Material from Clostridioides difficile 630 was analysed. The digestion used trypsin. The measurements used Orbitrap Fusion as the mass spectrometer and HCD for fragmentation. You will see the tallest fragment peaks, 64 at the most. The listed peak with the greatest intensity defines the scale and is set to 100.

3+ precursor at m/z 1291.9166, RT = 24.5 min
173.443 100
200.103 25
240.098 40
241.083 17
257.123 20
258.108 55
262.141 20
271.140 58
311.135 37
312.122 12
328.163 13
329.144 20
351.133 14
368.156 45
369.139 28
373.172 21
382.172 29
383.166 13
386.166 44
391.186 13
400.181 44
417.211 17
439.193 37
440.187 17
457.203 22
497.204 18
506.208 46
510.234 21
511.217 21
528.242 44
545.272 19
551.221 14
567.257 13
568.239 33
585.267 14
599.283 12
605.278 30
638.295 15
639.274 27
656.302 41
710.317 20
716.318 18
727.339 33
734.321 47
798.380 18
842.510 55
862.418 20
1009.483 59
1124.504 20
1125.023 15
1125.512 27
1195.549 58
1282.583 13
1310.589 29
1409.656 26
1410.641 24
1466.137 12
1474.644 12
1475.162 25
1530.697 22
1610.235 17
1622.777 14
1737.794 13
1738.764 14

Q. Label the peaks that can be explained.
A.
ion	m/z
y2	262.141
y3	391.186
y4	506.208
y5	605.278
y6	734.321
y7	862.418
y8	1009.483
y9	1124.504
y10	1195.549
y11	1310.589
y12	1409.656
y14	1622.777
y15	1737.794
y20^2	1125.023
y25^2	1410.641
y27^2	1474.644
b3	271.140
b4	400.181
b5	528.242
b6	656.302
b7	727.339
b8	798.380
b25^2	1282.583
y3-18	373.172
y6-18	716.318
y27-17^2	1466.137
b4-18	382.172
b5-18	510.234
b5-17	511.217
b6-18	638.295
b6-17	639.274
b7-17	710.317
int. AQ	200.103
int. QE-18	240.098
int. QQ	257.123
int. QE	258.108
int. AQE-18	311.135
int. QQA	328.163
int. AQE	329.144
int. QEQ-18	368.156
int. QEQ	386.166
int. AQEQ	457.203
y9 isotope	1125.512

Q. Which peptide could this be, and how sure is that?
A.
1. AAQEQQAAQGAEQAQDNGPKDDNVVDADFKEVDEDK [very high, 99%]